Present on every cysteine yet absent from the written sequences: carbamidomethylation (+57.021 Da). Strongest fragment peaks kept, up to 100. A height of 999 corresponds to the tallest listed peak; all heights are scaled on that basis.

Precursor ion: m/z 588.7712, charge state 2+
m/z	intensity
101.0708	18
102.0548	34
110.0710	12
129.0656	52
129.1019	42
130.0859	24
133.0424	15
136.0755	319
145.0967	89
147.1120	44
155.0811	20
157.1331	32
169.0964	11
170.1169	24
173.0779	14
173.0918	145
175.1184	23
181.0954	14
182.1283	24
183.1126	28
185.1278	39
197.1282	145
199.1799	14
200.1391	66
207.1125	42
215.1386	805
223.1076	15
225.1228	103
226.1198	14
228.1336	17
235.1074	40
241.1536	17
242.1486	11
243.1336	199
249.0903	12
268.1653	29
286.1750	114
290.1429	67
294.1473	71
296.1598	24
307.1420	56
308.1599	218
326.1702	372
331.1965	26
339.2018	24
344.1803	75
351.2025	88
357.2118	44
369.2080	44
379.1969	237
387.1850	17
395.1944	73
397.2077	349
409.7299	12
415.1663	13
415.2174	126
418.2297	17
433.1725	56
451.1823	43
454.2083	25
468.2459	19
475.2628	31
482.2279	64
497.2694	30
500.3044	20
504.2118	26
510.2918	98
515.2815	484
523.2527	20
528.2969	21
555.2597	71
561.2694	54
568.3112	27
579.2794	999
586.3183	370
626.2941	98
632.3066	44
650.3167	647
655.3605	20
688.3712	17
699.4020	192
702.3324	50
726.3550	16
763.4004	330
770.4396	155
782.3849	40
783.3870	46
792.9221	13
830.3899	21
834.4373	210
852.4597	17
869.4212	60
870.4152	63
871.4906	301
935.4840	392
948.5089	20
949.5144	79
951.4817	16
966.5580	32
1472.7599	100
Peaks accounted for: 147.1120 = y1, 307.1420 = y2, 454.2083 = y3, 555.2597 = y4, 626.2941 = y5, 782.3849 = y7, 869.4212 = y8, 129.1019 = y1-H2O, 130.0859 = y1-NH3, 133.0424 = Imm-C(cam), 136.0755 = Imm-Y
Putative peptide: SGYSGVATFCK - 90%
Chemical formula: C51H77N13O17S
Monoisotopic mass: 1175.5281 Da
Explained intensity: 8%
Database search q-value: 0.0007

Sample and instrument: Experimental condition: material: cells. The enzyme used for digestion was trypsin. These spectra were measured on Orbitrap Fusion Lumos.